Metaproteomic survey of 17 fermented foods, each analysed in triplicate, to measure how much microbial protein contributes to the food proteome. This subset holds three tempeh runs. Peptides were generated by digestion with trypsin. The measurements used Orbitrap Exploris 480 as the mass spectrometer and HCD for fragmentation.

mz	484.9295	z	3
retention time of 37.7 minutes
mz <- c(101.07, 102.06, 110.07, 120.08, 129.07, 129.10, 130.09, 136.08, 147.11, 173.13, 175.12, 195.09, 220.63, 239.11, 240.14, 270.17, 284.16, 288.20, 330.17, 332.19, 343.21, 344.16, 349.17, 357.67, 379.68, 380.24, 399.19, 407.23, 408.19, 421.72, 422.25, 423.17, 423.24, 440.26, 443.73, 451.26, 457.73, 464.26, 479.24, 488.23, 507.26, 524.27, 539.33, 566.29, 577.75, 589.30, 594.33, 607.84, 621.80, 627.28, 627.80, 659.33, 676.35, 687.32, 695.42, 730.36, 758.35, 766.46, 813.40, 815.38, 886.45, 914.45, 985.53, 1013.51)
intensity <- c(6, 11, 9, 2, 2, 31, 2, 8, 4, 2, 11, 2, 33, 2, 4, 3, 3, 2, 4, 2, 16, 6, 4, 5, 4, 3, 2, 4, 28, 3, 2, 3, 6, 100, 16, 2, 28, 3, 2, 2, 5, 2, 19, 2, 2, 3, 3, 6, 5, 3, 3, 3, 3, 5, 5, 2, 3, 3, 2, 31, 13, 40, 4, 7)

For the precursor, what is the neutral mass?
1451.767 Da, found by subtracting 1.00728 from the m/z and multiplying the difference by 3.

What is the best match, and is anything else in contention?
THRYEAGVVPPAR 99%

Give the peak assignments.
175.12 = y1+, 343.21 = y3+, 440.26 = y4+, 220.63 = y4++, 539.33 = y5+, 270.17 = y5++, 695.42 = y7+, 766.46 = y8+, 607.84 = y11++, 239.11 = b2+, 687.32 = b5+, 344.16 = b5++, 758.35 = b6+, 379.68 = b6++, 815.38 = b7+, 408.19 = b7++, 914.45 = b8+, 457.73 = b8++, 1013.51 = b9+, 507.26 = b9++, 422.25 = y4-H2O+, 423.24 = y4-NH3+, 399.19 = b7-H2O++, 659.33 = a5+, 730.36 = a6+, 886.45 = a8+, 985.53 = a9+, 101.07 = internal AG-CO, 129.07 = internal AG, 102.06 = imm E, 110.07 = imm H, 136.08 = imm Y

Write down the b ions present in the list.
b2, b5, b6, b7, b8 and b9.

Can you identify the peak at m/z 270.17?
mz=270.17; ion=y5++; description=the last 5 residues (VPPAR), charge 2+

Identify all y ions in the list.
y1, y3, y4, y5, y7, y8 and y11.

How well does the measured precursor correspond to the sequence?
The calculated m/z comes out at 484.9284, for an error of +2.3 ppm.